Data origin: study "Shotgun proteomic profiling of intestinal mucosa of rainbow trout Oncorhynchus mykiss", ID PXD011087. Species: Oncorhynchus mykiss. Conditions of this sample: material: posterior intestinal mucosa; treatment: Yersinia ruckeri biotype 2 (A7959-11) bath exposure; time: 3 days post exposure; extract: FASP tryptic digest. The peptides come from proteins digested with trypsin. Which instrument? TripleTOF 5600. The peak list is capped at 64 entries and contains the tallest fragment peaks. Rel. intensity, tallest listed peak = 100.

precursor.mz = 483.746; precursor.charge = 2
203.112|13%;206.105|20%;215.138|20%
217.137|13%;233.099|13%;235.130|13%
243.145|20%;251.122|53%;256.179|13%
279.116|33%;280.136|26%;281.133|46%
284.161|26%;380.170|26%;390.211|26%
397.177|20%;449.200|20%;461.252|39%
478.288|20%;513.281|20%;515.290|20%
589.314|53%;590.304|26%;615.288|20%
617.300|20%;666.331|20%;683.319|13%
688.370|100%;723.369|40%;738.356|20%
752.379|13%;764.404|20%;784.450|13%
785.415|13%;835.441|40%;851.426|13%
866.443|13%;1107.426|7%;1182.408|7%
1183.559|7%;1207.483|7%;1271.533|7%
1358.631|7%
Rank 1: MFVQANTR (confidence 99%)
Modifications: none
Chemical formula: C41H67N13O12S
Calculated monoisotopic mass: 965.4753 Da
Bonds covered: 5 of 7
Observed mass: 965.477 Da
Order not shown by the fragments: N6-R8
Fragment matches: 251.122 = a2; 279.116 = b2; 390.211 = y3; 461.252 = y4; 589.314 = y5; 688.370 = y6; 835.441 = y7